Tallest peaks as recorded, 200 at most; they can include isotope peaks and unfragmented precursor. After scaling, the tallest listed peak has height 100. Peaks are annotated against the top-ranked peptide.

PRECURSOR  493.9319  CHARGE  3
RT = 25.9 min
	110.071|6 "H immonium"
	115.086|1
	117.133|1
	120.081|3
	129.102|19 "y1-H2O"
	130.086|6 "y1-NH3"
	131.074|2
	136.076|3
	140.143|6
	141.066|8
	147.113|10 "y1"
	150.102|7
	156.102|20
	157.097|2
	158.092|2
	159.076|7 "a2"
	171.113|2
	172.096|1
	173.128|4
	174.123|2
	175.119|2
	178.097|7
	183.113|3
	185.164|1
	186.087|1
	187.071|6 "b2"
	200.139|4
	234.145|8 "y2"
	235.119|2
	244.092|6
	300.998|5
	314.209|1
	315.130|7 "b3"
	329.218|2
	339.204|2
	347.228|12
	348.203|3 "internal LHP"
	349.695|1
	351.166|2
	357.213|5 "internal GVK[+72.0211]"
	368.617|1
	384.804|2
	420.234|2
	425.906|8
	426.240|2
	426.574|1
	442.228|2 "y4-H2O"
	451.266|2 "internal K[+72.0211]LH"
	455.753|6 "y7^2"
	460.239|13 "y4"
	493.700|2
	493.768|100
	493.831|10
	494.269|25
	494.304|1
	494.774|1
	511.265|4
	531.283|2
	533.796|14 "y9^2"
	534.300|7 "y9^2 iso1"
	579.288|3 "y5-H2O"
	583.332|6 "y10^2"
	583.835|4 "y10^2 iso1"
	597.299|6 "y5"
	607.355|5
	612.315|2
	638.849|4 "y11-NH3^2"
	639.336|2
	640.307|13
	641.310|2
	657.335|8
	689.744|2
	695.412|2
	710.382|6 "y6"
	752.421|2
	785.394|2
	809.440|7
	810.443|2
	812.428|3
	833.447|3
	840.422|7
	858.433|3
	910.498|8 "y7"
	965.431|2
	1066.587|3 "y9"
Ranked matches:
* ADQVGVK[+72.0211]LHPESK - 0.90
Mods: lactylation on K7
Theoretical neutral mass: 1478.7729 Da
Precursor mass error: +0.7 ppm
Matched intensity: 31%
Bonds covered: 9 of 12
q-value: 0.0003
Measured neutral mass: 1478.774 Da
Order not shown by the fragments: A1-D2, G5-V6, P10-E11

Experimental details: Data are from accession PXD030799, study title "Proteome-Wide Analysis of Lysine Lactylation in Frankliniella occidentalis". The biological source of the sample is Frankliniella sp. BIOUG14947-G11. Survey of lysine lactylation across the proteome of the western flower thrips, a vector of plant viruses. Whole thrips proteins were digested and lactylated peptides were enriched with an anti-lactyllysine antibody; there are no experimental groups. Experimental condition: material: whole insect; extract: anti-lactyllysine immunoaffinity enrichment. Proteolysis: trypsin. Measured on Q Exactive HF (HCD).